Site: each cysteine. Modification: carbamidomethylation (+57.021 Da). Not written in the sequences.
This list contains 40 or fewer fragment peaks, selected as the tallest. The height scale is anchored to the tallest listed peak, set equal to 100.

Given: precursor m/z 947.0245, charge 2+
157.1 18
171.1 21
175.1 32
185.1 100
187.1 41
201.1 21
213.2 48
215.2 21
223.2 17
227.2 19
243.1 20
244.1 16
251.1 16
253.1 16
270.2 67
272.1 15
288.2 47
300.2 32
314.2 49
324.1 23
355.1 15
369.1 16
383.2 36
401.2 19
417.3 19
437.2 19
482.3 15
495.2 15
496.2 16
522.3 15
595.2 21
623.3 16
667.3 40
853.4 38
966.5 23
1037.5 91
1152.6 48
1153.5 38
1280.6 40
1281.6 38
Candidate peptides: {"VLGETIKDALGEHILER": "very strong"}
Elemental formula: C83H141N23O27; Monoisotopic mass: 1892.0367 Da; Precursor mass error: -1.2 ppm; Share of listed intensity explained: 57%; Residues the ladder does not order: V1-L2, E4-I6, G11-E12, H13-I14, L15-E16
Ion assignments: y1-18 = 157.1; y1 = 175.1; a2 = 185.1; b2 = 213.2; b3-17 = 253.1; b3 = 270.2; y3 = 417.3; b5-18 = 482.3; b6-18 = 595.2; y5 = 667.3; y7 = 853.4; y8 = 966.5; y9 = 1037.5; y10 = 1152.6; y10 13C = 1153.5; y11 = 1280.6; y11 13C = 1281.6

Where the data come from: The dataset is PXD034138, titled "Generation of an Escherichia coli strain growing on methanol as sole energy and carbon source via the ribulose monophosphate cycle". The sample was taken from Escherichia coli. Experimental condition: material: cells. The digestion used trypsin. For these measurements the instrument was Orbitrap Fusion Lumos. Fragments were measured at unit resolution, so match them within 0.5 m/z.